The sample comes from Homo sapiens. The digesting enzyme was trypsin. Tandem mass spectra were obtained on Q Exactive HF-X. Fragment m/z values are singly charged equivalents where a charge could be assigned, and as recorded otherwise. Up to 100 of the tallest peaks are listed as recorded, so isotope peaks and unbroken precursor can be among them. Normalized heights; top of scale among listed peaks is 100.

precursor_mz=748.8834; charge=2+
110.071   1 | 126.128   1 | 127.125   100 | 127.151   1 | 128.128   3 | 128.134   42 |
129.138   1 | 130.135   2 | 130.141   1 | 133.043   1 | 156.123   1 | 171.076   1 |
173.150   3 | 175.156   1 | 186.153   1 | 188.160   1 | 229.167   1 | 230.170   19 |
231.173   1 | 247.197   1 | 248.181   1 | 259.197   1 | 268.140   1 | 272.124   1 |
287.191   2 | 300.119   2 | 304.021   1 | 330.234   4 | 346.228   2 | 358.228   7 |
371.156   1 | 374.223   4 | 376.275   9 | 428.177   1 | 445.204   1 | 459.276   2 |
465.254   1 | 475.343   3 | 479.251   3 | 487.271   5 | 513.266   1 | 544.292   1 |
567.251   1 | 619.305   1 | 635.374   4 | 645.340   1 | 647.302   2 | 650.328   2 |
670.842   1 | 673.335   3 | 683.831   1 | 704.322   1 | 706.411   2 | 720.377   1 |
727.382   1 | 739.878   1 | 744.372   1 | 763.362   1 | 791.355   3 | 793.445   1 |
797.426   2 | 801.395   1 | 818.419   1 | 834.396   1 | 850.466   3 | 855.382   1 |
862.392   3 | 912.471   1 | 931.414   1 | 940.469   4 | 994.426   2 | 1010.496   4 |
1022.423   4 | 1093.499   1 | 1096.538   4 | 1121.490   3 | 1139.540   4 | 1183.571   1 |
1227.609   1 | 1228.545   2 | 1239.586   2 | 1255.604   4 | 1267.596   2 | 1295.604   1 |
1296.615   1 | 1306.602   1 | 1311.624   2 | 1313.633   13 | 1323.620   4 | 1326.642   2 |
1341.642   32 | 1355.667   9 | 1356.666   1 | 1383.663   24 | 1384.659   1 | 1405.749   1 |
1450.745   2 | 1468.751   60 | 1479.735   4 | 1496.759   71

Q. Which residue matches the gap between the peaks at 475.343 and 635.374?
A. Subtraction gives 160.031, which matches the residue mass of cysteine (C) with carbamidomethylation (160.031).

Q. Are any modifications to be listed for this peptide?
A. Yes, the peptide has a TMT 6/10/11-plex tag on the N-terminus, carbamidomethylation on C3, carbamidomethylation on C7 and a TMT 6/10/11-plex tag on K9.

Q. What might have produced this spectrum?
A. [+229.1629]-QEC[+57.0215]GSAC[+57.0215]VK[+229.1629] (near certain, 99%)

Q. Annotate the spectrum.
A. 376.275 y1, 475.343 y2, 635.374 y3, 706.411 y4, 793.445 y5, 850.466 y6, 1010.496 y7, 1139.540 y8, 358.228 b1, 487.271 b2, 647.302 b3, 704.322 b4, 791.355 b5, 862.392 b6, 1022.423 b7, 1121.490 b8, 330.234 a1, 459.276 a2, 619.305 a3, 763.362 a5, 834.396 a6, 994.426 a7, 1093.499 a8, 739.878 parent-H2O 2+, 1496.759 parent, 133.043 C(cam) immonium, 230.170 whole tag, 126.128 reporter, 127.125 reporter, 128.128 reporter, 128.134 reporter, 129.138 reporter, 130.135 reporter, 130.141 reporter, 231.173 whole tag 13C

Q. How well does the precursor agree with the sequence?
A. Taking 748.8837 as the calculated m/z, the error equals -0.4 ppm.

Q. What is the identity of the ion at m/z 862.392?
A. The ion observed at m/z 862.392 is b6. It represents the first 6 residues (QECGSA), charge 1+.

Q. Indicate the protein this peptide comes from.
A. Mucin-6 (MUC6, Q6W4X9), residues 309 to 317.

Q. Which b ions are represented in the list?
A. b1, b2, b3, b4, b5, b6, b7 and b8.